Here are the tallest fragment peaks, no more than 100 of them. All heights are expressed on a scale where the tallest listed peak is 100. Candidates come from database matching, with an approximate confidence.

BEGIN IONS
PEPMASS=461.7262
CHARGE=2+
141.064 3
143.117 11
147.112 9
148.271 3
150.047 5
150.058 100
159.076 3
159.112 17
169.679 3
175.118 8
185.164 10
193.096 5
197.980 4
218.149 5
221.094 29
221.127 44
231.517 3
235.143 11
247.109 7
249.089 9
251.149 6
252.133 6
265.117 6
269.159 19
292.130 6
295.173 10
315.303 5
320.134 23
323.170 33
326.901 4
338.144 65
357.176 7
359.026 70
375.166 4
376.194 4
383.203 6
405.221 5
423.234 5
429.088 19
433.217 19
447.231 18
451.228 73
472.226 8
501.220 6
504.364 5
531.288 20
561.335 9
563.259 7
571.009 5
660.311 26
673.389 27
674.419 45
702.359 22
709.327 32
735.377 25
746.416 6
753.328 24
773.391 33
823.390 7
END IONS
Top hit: EAHLPPGAM
Reliability: confident
Modifications: none | Calculated monoisotopic mass: 921.4378 Da | Precursor error: +0.0 ppm | Matched intensity: 42% | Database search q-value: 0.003 | Species: Homo sapiens | Neutral mass: 921.438 Da | Residues the ladder does not order: E1-H3
Annotated peaks:
ion	m/z
y1	150.06
b4	451.23
b3	338.14
b6++	323.17
b8	773.39
y2	221.09
b3-H2O	320.13
b7	702.36
b4-H2O	433.22
y5	472.23
internal PPG	252.13
internal HL	251.15
a4	423.23
y4	375.17

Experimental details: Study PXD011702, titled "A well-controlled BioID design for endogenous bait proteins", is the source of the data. Material from Homo sapiens was analysed. Conditions of this sample: strain: HCT116; material: cells; treatment: doxorubicin and biotin; dose: doxorubicin 1 µM; biotin 50 µM; time: 24 h; medium: McCoy's 5A with dialyzed FBS; extract: streptavidin enrichment of biotinylated proteins. The digesting enzyme was trypsin. The peptides were measured on Q Exactive. Fragments with a clear isotope pattern were recalculated as singly charged ions.